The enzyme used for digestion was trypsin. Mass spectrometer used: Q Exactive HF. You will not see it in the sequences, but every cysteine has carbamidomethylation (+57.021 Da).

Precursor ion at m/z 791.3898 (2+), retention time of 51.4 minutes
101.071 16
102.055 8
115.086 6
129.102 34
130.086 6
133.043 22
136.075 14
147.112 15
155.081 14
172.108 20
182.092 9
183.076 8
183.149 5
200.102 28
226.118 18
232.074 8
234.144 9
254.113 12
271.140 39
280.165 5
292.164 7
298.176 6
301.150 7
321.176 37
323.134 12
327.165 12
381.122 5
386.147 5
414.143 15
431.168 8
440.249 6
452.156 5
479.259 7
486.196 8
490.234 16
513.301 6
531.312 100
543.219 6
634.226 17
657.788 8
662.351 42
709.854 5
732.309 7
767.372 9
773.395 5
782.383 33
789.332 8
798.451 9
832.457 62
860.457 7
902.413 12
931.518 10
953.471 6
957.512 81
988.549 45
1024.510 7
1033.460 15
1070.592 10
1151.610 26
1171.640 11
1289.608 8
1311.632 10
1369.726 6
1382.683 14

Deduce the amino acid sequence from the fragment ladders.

The precursor ion at m/z 791.3898 carries charge 2+, so its neutral mass is 1580.765 Da.

The y series is read from the C-terminus and starts from water plus a proton (19.018):
y1 147.112: +128.094 = K
y2 234.144: +87.032 = S
y3 321.176: +87.032 = S
y5 531.312: +210.136 = possibly L/I + P (order not shown)
y6 662.351: +131.039 = M
y8 832.457: +170.106 = possibly A + V, or G + L/I (order not shown)
y9 931.518: +99.061 = V
y10 988.549: +57.031 = G
y11 1151.610: +163.061 = Y
y12 1311.632: +160.022 = C(+57.02)
y13 1382.683: +71.051 = A
Subtract the last y ion from the whole peptide (MH+): 199.09 = possibly A + Q (order not shown)

b series from the N-terminal end, starting value H+ (1.007):
b2 200.102: +199.095 = possibly A + Q (order not shown)
b3 271.140: +71.038 = A
b4 431.168: +160.028 = C(+57.02)

What the steps support is <gap 199.095>ACYGV<gap 170.106>M<gap 210.136>SSK; they leave the rest open.

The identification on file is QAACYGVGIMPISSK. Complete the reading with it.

199.095: QA, 199.096 by calculation
170.106: GI, 170.106 by calculation
210.136: PI, 210.137 by calculation
Total: 1580.769 Da calculated, 1580.765 Da from the precursor.

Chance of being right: 0.99
Fragment matches:
a1: 101.071
y1-H2O: 129.102
y1-NH3: 130.086
immonium C(cam): 133.043
immonium Y: 136.075
y1: 147.112
a2: 172.108
b2-H2O: 182.092
b2-NH3: 183.076
b2: 200.102
internal AC: 232.074
y2: 234.144
b3-NH3: 254.113
b3: 271.140
internal PIS-H2O: 280.165
internal PIS: 298.176
y3: 321.176
internal CYG: 381.122
b4-NH3: 414.143
b4: 431.168
internal ACYG: 452.156
y5-H2O: 513.301
y5: 531.312
b6-NH3: 634.226
y6: 662.351
b7-H2O: 732.309
precursor-H2O^2: 782.383
b8-H2O: 789.332
y8: 832.457
b9-H2O: 902.413
y9: 931.518
y10: 988.549
b10-H2O: 1033.460
y11: 1151.610
y12: 1311.632
y13: 1382.683